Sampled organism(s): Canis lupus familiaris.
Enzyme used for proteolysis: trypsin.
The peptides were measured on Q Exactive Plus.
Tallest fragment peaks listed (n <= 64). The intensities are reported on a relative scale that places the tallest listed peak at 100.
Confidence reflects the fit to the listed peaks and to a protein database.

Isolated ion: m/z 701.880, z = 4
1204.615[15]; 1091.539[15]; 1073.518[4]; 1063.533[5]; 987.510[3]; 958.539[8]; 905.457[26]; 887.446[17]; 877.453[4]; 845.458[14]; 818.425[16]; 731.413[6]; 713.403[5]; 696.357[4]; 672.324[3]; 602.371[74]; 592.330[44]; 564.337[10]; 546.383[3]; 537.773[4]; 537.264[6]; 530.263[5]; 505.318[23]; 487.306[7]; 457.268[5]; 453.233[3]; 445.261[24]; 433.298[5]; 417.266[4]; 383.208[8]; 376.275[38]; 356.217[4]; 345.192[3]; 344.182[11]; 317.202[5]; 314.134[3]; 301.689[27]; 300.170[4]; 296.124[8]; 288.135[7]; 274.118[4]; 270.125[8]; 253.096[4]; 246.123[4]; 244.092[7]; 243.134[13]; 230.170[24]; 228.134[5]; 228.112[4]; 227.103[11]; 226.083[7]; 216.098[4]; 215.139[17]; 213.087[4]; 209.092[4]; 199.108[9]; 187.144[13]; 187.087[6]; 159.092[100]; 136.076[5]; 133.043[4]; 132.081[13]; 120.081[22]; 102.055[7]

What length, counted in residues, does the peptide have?
The peptide has 19 residues.

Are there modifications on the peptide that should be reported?
Yes, it carries a TMT 6/10/11-plex tag on the N-terminus and a TMT 6/10/11-plex tag on K19.

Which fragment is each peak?
102.055 [immonium E], 120.081 [immonium F], 159.092 [immonium W], 187.144 [TI-CO internal], 199.108 [PE-CO internal], 209.092 [PE-H2O internal], 215.139 [TI internal], 216.098 [NE-CO internal], 226.083 [NE-H2O internal], 227.103 [PE internal], 228.134 [LN internal], 230.170 [cleaved tag], 243.134 [IE internal], 244.092 [NE internal], 246.123 [SW-CO internal], 270.125 [WT-H2O internal], 274.118 [SW internal], 288.135 [WT internal], 296.124 [PES-H2O internal], 300.170 [WL internal], 301.689 [y3++], 314.134 [PES internal], 317.202 [b1], 344.182 [TIE internal], 356.217 [IEI internal], 376.275 [y1], 417.266 [a2], 445.261 [b2], 457.268 [TIEI internal], 487.306 [y2-H2O], 505.318 [y2], 530.263 [WTIE internal], 564.337 [a3], 592.330 [b3], 602.371 [y3], 713.403 [y4-H2O], 731.413 [y4], 818.425 [b5], 845.458 [y5], 887.446 [b6-H2O], 905.457 [b6], 958.539 [y6], 1073.518 [b7-H2O], 1091.539 [b7], 1204.615 [b8]

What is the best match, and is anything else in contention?
  [+229.1629]-SQFPESWLWTIEILNEPEK[+229.1629] (prob. 0.99)

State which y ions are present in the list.
y1, y2, y3, y4, y5 and y6.

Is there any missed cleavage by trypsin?
There are none.

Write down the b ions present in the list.
b1, b2, b3, b5, b6, b7 and b8.

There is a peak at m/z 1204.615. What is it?
The ion b8 gives the peak at m/z 1204.615; it corresponds to the first 8 residues (SQFPESWL), charge 1+.